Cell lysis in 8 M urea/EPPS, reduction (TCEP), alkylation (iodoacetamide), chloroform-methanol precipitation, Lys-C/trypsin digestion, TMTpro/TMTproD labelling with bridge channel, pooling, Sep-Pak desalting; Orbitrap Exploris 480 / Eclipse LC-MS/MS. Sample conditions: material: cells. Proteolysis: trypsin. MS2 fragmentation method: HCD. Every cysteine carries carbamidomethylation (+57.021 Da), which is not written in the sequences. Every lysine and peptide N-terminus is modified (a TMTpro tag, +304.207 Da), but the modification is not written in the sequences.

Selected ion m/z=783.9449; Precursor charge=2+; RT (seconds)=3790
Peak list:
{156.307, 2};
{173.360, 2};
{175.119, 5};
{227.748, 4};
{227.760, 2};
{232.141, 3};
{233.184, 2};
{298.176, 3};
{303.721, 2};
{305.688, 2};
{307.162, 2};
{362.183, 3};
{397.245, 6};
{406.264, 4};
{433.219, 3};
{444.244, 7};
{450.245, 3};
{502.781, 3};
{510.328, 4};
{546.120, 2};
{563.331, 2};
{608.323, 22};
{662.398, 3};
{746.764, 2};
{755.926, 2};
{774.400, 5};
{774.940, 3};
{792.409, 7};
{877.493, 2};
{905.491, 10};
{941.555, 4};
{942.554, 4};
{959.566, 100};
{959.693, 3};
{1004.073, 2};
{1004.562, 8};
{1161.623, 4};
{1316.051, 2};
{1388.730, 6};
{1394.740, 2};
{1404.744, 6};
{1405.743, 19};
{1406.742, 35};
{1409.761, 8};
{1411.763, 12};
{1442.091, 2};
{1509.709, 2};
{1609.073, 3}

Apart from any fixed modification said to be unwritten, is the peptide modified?
The answer is no.

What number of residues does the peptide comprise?
Peptide length = 12 residues.

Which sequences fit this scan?
TSDPSLVIAFGR - 99%

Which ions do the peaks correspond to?
- y1, 175.119
- y2, 232.141
- int(PSL), 298.176
- y3-NH3, 362.183
- int(PSLV), 397.245
- b1, 406.264
- y4-NH3, 433.219
- y4, 450.245
- int(PSLVI), 510.328
- y5, 563.331
- b3, 608.323
- y6, 662.398
- b5-H2O, 774.400
- prec-H2O(2+), 774.940
- b5, 792.409
- a6, 877.493
- b6, 905.491
- y9-H2O, 941.555
- y9-NH3, 942.554
- y9, 959.566
- b7, 1004.562
- y11, 1161.623

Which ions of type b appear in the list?
b1, b3, b5, b6 and b7.

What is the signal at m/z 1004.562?
mz=1004.562; ion=b7; description=the first 7 residues (TSDPSLV), charge 1+

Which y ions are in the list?
y1, y2, y4, y5, y6, y9 and y11.